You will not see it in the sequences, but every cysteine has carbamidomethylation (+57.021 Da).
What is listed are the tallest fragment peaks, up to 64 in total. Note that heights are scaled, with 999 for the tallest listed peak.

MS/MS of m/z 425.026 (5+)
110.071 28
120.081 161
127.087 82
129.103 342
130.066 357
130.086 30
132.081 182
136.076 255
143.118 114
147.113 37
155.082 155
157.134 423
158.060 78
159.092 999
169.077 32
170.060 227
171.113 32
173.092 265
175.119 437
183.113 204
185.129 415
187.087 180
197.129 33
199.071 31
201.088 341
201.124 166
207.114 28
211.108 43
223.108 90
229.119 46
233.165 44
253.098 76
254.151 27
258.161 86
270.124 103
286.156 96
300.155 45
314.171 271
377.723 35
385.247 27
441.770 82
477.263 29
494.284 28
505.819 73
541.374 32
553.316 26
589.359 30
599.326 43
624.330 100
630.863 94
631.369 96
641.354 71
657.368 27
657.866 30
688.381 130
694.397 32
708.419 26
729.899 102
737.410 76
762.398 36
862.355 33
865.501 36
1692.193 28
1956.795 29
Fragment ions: {"159.09": "W immonium", "175.12": "y1+", "157.13": "a2+", "185.13": "b2+", "201.09": "internal-AE", "314.17": "b3+", "173.09": "internal-AE-CO", "136.08": "Y immonium", "201.12": "internal-EV-CO", "120.08": "F immonium", "688.38": "y10++", "624.33": "y4-NH3+", "631.37": "y9++ isotope", "286.16": "internal-VW", "630.86": "y9++", "258.16": "internal-VW-CO", "441.77": "y6++", "737.41": "y5-NH3+", "505.82": "y7++", "641.35": "y4+", "229.12": "internal-EV", "300.16": "internal-AEV", "211.11": "internal-EV-H2O", "599.33": "b5+", "865.50": "y6-NH3+", "377.72": "y5++", "477.26": "y3-NH3+", "494.28": "y3+"}
Putative peptide: LAEVWM(ox)DSYKKIFYRR
How sure: 0.99
Alternative assignments: none
Elemental formula: C99H149N25O25S
Share of listed intensity explained: 62%
Backbone bonds with an ion: 11 of 15
Observed mass: 2120.094 Da
Order taken from the database: L1-A2, V4-W5, S8-Y9, Y14-R15

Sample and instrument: The sample was sourced from Homo sapiens. The digest was prepared with trypsin. How were the ions fragmented? By HCD.